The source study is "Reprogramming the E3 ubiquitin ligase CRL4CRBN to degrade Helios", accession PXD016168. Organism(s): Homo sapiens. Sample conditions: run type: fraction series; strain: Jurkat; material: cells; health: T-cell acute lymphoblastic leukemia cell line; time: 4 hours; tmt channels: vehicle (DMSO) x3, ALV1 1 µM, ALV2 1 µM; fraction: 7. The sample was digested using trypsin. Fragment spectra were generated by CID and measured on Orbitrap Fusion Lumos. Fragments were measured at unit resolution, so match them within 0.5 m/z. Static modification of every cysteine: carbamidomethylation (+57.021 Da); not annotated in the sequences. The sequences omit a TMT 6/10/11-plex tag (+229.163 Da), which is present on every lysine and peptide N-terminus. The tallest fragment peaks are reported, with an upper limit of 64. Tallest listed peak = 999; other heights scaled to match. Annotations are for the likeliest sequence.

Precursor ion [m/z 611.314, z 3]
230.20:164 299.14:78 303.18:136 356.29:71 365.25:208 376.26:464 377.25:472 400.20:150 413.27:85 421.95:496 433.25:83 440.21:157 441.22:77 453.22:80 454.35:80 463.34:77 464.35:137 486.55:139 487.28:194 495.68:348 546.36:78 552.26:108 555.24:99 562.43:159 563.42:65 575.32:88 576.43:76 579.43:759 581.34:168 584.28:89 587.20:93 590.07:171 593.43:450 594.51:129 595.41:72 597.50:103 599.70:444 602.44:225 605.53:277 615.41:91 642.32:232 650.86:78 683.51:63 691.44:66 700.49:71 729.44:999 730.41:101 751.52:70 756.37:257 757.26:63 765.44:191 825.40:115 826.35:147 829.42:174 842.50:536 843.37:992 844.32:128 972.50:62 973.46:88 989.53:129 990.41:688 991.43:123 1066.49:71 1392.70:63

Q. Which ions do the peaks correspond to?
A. 303.18 -> y2+ +QR | 440.21 -> y3+ +H | 555.24 -> y4+ +D | 642.32 -> y5+ +S | 756.37 -> y6+ +N | 843.37 -> y7+ +S | 990.41 -> y8+ +F | 495.68 -> y8++ | 552.26 -> y9++ +L | 400.20 -> b2+ +GL | 487.28 -> b3+ +S | 615.41 -> b4+ +Q | 729.44 -> b5+ +N | 365.25 -> b5++ | 842.50 -> b6+ +L | 989.53 -> b7+ +F | 1392.70 -> b11+ | 765.44 -> b12++ +H | 829.42 -> b13++ +Q | 826.35 -> y7-NH3+ | 973.46 -> y8-NH3+ | 421.95 -> y7++ or b6++ | 825.40 -> y7-H2O+ or b6-NH3+ | 605.53 -> parent-H2O+++ | 730.41 -> b5+ iso1 | 757.26 -> y6+ iso1 | 844.32 -> y7+ iso1 | 991.43 -> y8+ iso1

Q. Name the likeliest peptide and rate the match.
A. {"GLSQNLFSNSDHQR": "99%"}